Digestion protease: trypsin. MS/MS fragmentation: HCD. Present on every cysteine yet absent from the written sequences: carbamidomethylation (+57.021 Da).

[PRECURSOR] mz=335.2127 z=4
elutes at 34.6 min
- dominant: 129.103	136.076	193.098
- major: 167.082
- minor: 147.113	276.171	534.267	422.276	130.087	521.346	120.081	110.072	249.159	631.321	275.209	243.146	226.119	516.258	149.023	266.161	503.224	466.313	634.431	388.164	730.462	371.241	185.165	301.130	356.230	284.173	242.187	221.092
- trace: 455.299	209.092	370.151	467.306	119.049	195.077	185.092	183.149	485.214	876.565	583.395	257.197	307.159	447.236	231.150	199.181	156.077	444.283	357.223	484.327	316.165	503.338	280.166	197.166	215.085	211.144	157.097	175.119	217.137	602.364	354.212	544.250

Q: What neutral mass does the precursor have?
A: The expression (m/z − 1.00728) × 4 evaluates to 1336.822 Da.

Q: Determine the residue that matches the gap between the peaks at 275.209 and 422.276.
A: They sit 147.067 apart, and that matches phenylalanine (F) (residue mass 147.068).

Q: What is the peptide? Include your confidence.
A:
#1 GYIKNKLVFKK (confidence 99%)

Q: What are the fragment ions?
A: {"147.113": "y1", "275.209": "y2", "422.276": "y3", "521.346": "y4", "634.431": "y5", "876.565": "y7", "221.092": "b2", "129.103": "y1-H2O", "130.087": "y1-NH3", "257.197": "y2-H2O", "503.338": "y4-H2O", "316.165": "b3-H2O", "193.098": "a2", "242.187": "internal-IK", "243.146": "internal-KN", "276.171": "internal-FK", "356.230": "internal-IKN", "371.241": "internal-KNK", "455.299": "internal-NKLV", "484.327": "internal-IKNK", "120.081": "imm(F)", "136.076": "imm(Y)"}